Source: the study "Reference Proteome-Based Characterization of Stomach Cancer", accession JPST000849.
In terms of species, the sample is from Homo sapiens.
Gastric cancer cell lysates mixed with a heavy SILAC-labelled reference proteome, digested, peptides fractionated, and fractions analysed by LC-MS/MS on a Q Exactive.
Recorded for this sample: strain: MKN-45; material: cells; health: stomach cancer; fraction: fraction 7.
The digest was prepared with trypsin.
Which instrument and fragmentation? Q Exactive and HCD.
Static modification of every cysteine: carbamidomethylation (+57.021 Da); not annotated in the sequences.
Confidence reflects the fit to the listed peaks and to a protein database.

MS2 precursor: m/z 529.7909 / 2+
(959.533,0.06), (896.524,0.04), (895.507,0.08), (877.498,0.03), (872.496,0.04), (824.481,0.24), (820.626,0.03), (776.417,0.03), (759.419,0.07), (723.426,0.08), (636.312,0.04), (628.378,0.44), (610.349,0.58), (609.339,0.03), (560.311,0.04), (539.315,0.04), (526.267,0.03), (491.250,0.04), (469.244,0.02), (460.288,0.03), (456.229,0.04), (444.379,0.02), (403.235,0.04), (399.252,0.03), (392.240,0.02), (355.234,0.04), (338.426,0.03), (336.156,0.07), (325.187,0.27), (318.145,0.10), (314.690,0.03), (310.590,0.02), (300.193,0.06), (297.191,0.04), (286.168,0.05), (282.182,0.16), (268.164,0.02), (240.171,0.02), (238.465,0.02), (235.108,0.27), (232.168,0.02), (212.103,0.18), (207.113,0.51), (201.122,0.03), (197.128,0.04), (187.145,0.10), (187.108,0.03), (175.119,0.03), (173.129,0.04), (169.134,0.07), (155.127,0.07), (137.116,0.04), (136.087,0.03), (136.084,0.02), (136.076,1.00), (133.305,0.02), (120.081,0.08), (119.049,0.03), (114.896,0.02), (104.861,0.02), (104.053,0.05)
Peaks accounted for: {"imm M": 104.053, "imm Y": 136.076, "y1-H2O": 137.116, "y1": 155.127, "a2": 207.113, "internal PN": 212.103, "b2": 235.108, "y2": 286.168, "b3-H2O": 318.145, "internal LPN": 325.187, "b3": 336.156, "y3": 399.252, "internal PNIM": 456.229, "y5": 610.349, "y6": 723.426, "y7": 824.481}
First choice: YATLPNIMK(+8.01)
Confidence: good
Competing matches: none
Elemental formula: C42[13C]6H79N9[15N]2O13S; Calculated monoisotopic mass: 1057.5722 Da; Mass error: -4.6 ppm; Intensity explained: 62%; Backbone bonds with an ion: 6 of 8; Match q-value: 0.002; Protein match: Electron transfer flavoprotein subunit beta (ETFB, P38117); Protein's organism: Homo sapiens; Order not shown by the fragments: Y1-A2, P5-N6